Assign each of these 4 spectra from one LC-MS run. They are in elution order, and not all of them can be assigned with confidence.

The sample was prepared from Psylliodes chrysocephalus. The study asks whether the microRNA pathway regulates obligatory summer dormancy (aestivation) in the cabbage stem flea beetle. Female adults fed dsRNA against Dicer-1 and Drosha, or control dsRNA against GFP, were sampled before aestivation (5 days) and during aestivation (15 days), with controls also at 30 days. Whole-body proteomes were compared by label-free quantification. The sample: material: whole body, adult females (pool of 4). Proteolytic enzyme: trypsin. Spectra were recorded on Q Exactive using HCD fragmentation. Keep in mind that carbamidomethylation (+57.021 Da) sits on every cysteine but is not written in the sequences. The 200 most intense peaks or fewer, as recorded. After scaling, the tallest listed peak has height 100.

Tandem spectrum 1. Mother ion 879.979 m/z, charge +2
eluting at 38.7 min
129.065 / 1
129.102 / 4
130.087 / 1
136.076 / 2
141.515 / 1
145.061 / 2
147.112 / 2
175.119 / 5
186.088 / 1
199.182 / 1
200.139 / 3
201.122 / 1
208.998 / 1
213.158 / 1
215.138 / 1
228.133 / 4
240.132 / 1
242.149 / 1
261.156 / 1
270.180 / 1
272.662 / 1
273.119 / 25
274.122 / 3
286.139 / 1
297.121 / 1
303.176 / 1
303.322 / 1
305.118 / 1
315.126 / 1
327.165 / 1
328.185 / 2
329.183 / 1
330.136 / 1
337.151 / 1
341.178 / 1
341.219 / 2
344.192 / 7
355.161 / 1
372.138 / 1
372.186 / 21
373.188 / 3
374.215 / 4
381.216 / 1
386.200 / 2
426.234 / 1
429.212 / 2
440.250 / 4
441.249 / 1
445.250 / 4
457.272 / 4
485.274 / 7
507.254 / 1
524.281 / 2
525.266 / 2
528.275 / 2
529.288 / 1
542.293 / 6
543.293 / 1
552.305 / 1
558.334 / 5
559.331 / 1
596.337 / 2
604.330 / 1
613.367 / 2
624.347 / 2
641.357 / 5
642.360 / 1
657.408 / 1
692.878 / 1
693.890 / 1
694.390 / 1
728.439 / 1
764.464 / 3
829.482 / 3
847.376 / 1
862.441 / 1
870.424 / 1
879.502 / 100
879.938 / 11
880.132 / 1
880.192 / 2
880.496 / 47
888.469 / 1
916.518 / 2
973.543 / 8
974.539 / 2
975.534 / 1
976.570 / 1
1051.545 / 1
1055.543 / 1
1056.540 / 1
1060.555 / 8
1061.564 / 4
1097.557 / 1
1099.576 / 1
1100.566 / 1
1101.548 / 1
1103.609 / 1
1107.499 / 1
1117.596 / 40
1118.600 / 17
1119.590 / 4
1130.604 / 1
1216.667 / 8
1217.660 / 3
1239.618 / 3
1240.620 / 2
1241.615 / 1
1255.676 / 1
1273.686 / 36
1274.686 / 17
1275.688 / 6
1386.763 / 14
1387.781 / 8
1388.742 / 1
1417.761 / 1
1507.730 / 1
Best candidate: SGQVIGVGSGSTAVLAAQR at M+1
Chance of being right: 99%
Alternatives: -
PTMs: none
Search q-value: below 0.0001
Labelled peaks: 145.061 -> b2 | 175.119 -> y1 | 186.088 -> internal-GQ | 200.139 -> internal-QV-CO | 213.158 -> internal-VI | 228.133 -> internal-QV | 270.180 -> internal-VIG | 273.119 -> b3 | 274.122 -> b3 isotope | 303.176 -> y2 | 341.219 -> internal-QVI | 344.192 -> a4 | 355.161 -> b4-NH3 | 372.186 -> b4 | 373.188 -> b4 isotope | 374.215 -> y3 | 445.250 -> y4 | 485.274 -> b5 | 524.281 -> b6-H2O | 525.266 -> b6-NH3 | 542.293 -> b6 | 543.293 -> b6 isotope | 558.334 -> y5 | 613.367 -> a7 | 624.347 -> b7-NH3 | 641.357 -> b7 | 642.360 -> b7 isotope | 657.408 -> y6 | 693.890 -> y15^2+ | 694.390 -> y15^2+ isotope | 728.439 -> y7 | 829.482 -> y8 | 916.518 -> y9 | 973.543 -> y10 | 974.539 -> y10 isotope | 975.534 -> y10 2nd isotope | 1060.555 -> y11 | 1061.564 -> y11 isotope | 1099.576 -> y12-H2O | 1100.566 -> y12-NH3 | 1101.548 -> b13 | 1117.596 -> y12 | 1118.600 -> y12 isotope | 1216.667 -> y13 | 1217.660 -> y13 isotope | 1255.676 -> y14-H2O | 1273.686 -> y14 | 1274.686 -> y14 isotope | 1275.688 -> y14 2nd isotope | 1386.763 -> y15

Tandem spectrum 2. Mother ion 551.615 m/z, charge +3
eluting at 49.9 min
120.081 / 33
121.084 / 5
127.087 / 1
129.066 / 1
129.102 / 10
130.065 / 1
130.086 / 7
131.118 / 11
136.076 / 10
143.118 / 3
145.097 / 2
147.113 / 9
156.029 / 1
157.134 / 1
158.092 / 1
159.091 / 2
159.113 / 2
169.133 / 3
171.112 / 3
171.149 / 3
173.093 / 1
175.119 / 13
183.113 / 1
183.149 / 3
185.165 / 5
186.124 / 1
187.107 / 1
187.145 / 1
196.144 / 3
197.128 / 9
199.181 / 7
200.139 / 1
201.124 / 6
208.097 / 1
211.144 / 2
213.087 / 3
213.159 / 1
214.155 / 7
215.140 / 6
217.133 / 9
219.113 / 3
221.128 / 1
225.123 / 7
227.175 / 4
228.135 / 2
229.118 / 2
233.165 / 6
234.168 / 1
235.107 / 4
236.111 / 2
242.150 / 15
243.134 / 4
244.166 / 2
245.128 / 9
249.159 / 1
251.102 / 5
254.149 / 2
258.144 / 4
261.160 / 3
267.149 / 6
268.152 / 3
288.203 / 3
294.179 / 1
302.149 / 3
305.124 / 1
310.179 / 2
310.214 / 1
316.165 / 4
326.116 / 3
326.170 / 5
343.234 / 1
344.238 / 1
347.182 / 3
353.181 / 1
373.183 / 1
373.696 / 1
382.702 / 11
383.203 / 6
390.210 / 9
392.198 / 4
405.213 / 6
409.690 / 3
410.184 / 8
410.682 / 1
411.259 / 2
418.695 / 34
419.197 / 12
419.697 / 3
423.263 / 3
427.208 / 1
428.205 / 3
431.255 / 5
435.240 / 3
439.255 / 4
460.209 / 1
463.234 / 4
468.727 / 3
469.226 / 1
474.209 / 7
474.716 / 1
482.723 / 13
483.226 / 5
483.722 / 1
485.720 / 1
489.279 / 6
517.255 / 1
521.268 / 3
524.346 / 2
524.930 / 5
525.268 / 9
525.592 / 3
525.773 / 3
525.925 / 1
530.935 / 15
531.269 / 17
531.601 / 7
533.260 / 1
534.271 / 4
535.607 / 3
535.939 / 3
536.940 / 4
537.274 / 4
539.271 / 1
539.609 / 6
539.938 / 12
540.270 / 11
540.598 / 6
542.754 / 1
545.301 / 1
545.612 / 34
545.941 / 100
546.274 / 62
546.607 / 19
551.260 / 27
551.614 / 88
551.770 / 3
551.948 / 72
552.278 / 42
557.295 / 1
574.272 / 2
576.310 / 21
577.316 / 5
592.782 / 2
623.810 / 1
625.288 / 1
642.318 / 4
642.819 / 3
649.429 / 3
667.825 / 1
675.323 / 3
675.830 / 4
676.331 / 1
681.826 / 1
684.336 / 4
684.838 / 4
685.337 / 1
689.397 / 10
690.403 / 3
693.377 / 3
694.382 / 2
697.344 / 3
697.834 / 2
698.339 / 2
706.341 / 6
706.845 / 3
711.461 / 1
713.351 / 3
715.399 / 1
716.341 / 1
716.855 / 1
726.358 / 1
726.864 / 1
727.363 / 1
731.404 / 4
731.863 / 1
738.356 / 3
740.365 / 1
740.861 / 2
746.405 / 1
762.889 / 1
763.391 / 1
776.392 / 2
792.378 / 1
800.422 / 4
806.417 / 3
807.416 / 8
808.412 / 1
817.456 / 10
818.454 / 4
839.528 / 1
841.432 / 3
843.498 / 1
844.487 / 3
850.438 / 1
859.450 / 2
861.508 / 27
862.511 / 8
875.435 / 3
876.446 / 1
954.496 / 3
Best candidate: QLQVTLDQLSVSQR with a calcium ion in place of two protons (+37.947 Da) (unlocalised)
Chance of being right: 85%
Alternatives: -
Labelled peaks: 158.092 -> y1-NH3 | 175.119 -> y1 | 214.155 -> a2 | 225.123 -> b2-NH3 | 242.150 -> b2 | 353.181 -> b3-NH3 | 373.183 -> y3-NH3 | 390.210 -> y3 | 485.720 -> y8^2+ | 489.279 -> y4 | 533.260 -> y9-H2O^2+ | 545.612 -> parent-H2O^3+ | 545.941 -> parent-NH3^3+ | 546.274 -> parent-NH3^3+ isotope | 546.607 -> parent-NH3^3+ 2nd isotope | 551.614 -> parent^3+ | 551.948 -> parent^3+ isotope | 552.278 -> parent^3+ 2nd isotope | 576.310 -> y5 | 577.316 -> y5 isotope | 592.782 -> y10^2+ | 642.318 -> y11^2+ | 642.819 -> y11^2+ isotope | 689.397 -> y6 | 690.403 -> y6 isotope | 697.344 -> y12-H2O^2+ | 697.834 -> y12-NH3^2+ | 698.339 -> y12-NH3^2+ isotope | 706.341 -> y12^2+ | 706.845 -> y12^2+ isotope | 762.889 -> y13^2+ | 763.391 -> y13^2+ isotope | 800.422 -> y7-NH3 | 817.456 -> y7 | 818.454 -> y7 isotope

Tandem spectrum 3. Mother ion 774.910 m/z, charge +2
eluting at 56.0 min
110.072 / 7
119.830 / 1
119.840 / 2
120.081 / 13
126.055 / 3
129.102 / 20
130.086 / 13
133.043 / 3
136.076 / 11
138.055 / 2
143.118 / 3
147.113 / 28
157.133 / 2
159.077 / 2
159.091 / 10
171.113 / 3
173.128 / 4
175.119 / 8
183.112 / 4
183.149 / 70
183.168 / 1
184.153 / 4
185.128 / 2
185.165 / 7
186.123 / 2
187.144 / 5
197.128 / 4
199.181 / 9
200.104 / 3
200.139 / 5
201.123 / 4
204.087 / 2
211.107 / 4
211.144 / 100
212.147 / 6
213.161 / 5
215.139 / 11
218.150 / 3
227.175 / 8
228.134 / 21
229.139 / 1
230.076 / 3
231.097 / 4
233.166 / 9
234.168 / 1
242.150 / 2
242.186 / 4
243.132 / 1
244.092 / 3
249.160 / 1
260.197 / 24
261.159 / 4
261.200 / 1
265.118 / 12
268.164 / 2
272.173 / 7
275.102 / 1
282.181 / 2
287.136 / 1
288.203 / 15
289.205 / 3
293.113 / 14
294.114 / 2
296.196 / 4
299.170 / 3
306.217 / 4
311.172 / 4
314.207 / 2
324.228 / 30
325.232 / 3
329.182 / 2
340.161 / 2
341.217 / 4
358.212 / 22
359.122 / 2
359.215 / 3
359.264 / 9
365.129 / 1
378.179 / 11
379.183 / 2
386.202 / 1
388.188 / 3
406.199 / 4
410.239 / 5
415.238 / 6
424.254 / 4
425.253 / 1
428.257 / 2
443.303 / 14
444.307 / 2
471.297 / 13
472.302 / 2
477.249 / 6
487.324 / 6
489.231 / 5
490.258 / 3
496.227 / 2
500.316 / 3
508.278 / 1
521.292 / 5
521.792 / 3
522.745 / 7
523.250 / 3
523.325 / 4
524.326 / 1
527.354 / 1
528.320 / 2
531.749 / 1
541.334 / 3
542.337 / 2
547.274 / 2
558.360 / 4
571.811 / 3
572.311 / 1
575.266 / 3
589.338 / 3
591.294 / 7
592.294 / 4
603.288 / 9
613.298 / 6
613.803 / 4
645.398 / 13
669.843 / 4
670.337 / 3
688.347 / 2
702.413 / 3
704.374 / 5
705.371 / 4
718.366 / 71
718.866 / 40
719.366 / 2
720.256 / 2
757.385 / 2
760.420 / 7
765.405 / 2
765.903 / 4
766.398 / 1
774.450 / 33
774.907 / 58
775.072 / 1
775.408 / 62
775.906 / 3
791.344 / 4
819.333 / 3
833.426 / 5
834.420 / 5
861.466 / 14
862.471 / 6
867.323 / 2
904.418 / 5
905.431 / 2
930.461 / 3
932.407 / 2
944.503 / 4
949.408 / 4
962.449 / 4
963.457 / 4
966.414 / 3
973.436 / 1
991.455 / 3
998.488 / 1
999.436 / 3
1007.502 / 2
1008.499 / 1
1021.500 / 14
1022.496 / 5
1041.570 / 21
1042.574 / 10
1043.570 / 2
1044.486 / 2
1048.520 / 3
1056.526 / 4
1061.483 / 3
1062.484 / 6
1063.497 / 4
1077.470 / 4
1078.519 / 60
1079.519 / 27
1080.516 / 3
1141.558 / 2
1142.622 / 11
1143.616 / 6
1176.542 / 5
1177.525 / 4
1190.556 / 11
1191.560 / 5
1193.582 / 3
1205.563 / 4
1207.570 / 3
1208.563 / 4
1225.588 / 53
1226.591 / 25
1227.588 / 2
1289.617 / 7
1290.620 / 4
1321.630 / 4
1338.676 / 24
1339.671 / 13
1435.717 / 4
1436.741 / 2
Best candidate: EYITPNQLVSDIR at M+1
Chance of being right: 60%
Alternatives: -
Labelled peaks: 136.076 -> imm Y | 175.119 -> y1 | 265.118 -> a2 | 275.102 -> b2-H2O | 288.203 -> y2 | 289.205 -> y2 isotope | 293.113 -> b2 | 294.114 -> b2 isotope | 386.202 -> y3-NH3 | 388.188 -> b3-H2O | 406.199 -> b3 | 489.231 -> b4-H2O | 490.258 -> y4 | 521.292 -> y9^2+ | 521.792 -> y9^2+ isotope | 571.811 -> y10^2+ | 572.311 -> y10^2+ isotope | 589.338 -> y5 | 702.413 -> y6 | 765.405 -> parent-H2O^2+ | 765.903 -> parent-NH3^2+ | 766.398 -> parent-NH3^2+ isotope | 944.503 -> y8 | 1041.570 -> y9 | 1042.574 -> y9 isotope | 1043.570 -> y9 2nd isotope | 1142.622 -> y10 | 1143.616 -> y10 isotope

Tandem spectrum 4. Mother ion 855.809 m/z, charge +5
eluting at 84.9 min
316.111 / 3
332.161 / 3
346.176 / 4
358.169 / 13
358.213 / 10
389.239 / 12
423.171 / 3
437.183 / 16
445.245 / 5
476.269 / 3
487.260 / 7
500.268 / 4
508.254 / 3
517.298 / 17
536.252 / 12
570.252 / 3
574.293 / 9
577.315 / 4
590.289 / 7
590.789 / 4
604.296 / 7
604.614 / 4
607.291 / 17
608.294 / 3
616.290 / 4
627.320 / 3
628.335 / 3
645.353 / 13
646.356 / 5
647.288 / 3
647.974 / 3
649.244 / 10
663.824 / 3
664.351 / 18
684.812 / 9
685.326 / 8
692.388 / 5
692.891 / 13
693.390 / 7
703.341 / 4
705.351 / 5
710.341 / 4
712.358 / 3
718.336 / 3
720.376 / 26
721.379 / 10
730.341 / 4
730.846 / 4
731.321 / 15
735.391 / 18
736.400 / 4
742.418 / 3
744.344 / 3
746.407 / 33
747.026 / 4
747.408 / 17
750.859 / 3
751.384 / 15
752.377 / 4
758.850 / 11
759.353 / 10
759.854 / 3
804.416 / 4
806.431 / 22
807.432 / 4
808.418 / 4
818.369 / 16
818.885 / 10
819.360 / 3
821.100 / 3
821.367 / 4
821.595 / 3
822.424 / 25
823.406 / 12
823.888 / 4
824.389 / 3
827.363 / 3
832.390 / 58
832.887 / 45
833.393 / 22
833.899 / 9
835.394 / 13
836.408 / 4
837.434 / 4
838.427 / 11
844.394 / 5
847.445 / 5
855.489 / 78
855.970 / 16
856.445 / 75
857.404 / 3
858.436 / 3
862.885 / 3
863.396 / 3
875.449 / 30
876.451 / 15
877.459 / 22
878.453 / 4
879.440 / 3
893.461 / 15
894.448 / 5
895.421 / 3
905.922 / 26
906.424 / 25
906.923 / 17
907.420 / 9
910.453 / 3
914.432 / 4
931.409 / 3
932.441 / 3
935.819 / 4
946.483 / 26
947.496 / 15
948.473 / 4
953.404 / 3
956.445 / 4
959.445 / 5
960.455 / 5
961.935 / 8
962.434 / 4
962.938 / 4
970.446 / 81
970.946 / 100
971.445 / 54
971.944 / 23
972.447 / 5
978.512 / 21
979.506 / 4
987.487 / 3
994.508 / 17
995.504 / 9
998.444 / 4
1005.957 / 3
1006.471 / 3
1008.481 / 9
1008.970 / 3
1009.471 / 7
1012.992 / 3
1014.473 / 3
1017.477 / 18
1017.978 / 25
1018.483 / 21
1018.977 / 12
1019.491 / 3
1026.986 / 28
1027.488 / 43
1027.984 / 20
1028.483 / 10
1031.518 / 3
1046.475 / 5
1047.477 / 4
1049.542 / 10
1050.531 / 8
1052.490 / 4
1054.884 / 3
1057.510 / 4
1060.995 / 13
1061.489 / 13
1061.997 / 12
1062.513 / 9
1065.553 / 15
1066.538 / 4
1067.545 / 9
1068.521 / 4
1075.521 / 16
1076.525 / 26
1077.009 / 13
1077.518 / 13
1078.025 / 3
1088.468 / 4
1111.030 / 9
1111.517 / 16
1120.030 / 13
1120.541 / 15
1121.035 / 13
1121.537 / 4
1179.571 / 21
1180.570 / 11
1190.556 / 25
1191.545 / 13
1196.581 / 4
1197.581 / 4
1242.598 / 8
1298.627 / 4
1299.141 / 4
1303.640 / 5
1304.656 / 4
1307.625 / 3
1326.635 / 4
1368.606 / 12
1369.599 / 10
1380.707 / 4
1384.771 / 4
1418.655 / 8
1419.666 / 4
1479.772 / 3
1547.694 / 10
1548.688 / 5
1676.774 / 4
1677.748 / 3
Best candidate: KNDPDKTGQVNFDGFFEIVSPFLEEDLDEAETQQELK at M+3
Chance of being right: 99%
Alternatives: -
PTMs: none
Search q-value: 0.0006
Labelled peaks: 316.111 -> internal-DEA | 332.161 -> internal-SPF | 358.169 -> b3 | 358.213 -> internal-PFL | 389.239 -> y3 | 445.245 -> internal-SPFL | 500.268 -> y4-NH3 | 517.298 -> y4 | 570.252 -> b5 | 590.289 -> b11-H2O^2+ | 590.789 -> b11-H2O^2+ isotope | 604.296 -> b16^3+ | 628.335 -> y5-NH3 | 645.353 -> y5 | 646.356 -> y5 isotope | 647.288 -> b17^3+ | 663.824 -> b12-H2O^2+ | 730.341 -> b13^2+ | 730.846 -> b13^2+ isotope | 731.321 -> internal-PFLEED | 746.407 -> y6 | 747.026 -> b20^3+ | 747.408 -> y6 isotope | 758.850 -> b14^2+ | 759.353 -> b14^2+ isotope | 759.854 -> b14^2+ 2nd isotope | 823.888 -> b15-NH3^2+ | 824.389 -> b15-NH3^2+ isotope | 832.390 -> b15^2+ | 832.887 -> b15^2+ isotope | 833.393 -> b15^2+ 2nd isotope | 833.899 -> b15^2+ 3rd isotope | 858.436 -> y7-NH3 | 875.449 -> y7 | 876.451 -> y7 isotope | 877.459 -> y7 2nd isotope | 895.421 -> y15^2+ | 905.922 -> b16^2+ | 906.424 -> b16^2+ isotope | 906.923 -> b16^2+ 2nd isotope | 907.420 -> b16^2+ 3rd isotope | 946.483 -> y8 | 960.455 -> y16-NH3^2+ | 961.935 -> b17-NH3^2+ | 962.434 -> b17-NH3^2+ isotope | 962.938 -> b17-NH3^2+ 2nd isotope | 970.446 -> b17^2+ | 970.946 -> b17^2+ isotope | 971.445 -> b17^2+ 2nd isotope | 971.944 -> b17^2+ 3rd isotope | 1008.481 -> y17-H2O^2+ | 1008.970 -> y17-NH3^2+ | 1009.471 -> y17-NH3^2+ isotope | 1017.477 -> y17^2+ | 1017.978 -> b18-H2O^2+ | 1018.483 -> b18-H2O^2+ isotope | 1018.977 -> b18-H2O^2+ 2nd isotope | 1026.986 -> b18^2+ | 1027.488 -> b18^2+ isotope | 1027.984 -> b18^2+ 2nd isotope | 1028.483 -> b18^2+ 3rd isotope | 1052.490 -> y18-NH3^2+ | 1057.510 -> y9-H2O | 1060.995 -> y18^2+ | 1061.489 -> y18^2+ isotope | 1061.997 -> y18^2+ 2nd isotope | 1075.521 -> y9 | 1076.525 -> b19^2+ | 1111.030 -> b20-H2O^2+ | 1111.517 -> b20-NH3^2+ | 1120.030 -> b20^2+ | 1120.541 -> b20^2+ isotope | 1121.035 -> b20^2+ 2nd isotope | 1121.537 -> b20^2+ 3rd isotope | 1179.571 -> b11-H2O | 1180.570 -> b11-H2O isotope | 1190.556 -> y10 | 1197.581 -> b11 | 1298.627 -> b23^2+ | 1303.640 -> y11 | 1326.635 -> b12-H2O | 1418.655 -> y12 | 1419.666 -> y12 isotope | 1547.694 -> y13 | 1548.688 -> y13 isotope | 1676.774 -> y14